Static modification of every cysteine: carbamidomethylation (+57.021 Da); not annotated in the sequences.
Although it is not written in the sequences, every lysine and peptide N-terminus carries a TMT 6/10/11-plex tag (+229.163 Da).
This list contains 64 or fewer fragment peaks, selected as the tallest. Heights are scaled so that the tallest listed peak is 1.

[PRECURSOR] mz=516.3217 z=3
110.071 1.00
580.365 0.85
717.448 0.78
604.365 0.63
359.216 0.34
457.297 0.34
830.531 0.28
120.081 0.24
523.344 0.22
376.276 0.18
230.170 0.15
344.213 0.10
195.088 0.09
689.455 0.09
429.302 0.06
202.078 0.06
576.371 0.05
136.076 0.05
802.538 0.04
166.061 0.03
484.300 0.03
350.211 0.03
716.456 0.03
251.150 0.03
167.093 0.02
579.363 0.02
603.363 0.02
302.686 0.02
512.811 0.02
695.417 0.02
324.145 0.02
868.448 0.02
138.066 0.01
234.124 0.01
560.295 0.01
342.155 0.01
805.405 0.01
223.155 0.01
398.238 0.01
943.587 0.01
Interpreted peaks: 376.28 y1 +K, 523.34 y2 +F, 580.37 y3 +G, 359.22 y4++ +H, 943.59 y6 +LI, 344.21 b1 +N, 457.30 b2 +I, 604.37 b3 +F, 717.45 b4 +L, 830.53 b5 +I, 484.30 b6++ +H, 512.81 b7++ +G, 429.30 a2, 576.37 a3, 689.46 a4, 802.54 a5, 167.09 int HG-CO, 195.09 int HG, 223.16 int IH-CO, 251.15 int IH, 342.16 int HGF, 110.07 imm H, 120.08 imm F, 230.17 cleaved tag
Candidate: NIFLIHGFK
Confidence in the match: 0.99
Runners-up: n/a
Mass error: -0.3 ppm | Matched intensity: 94% | Cleavages seen: 8 of 8 | Stretches of unproven order: none

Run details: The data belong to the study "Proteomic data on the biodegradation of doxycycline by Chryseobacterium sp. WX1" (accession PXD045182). The sample was obtained from Chryseobacterium sp. P567. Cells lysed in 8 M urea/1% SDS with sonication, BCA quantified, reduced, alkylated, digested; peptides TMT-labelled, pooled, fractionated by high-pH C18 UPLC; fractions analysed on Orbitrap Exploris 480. Experimental condition: strain: WX1; material: cells; time: 24 h; medium: doxycycline degradation medium. Peptides were generated by digestion with trypsin. Fragmentation: HCD; instrument: Orbitrap Exploris 480.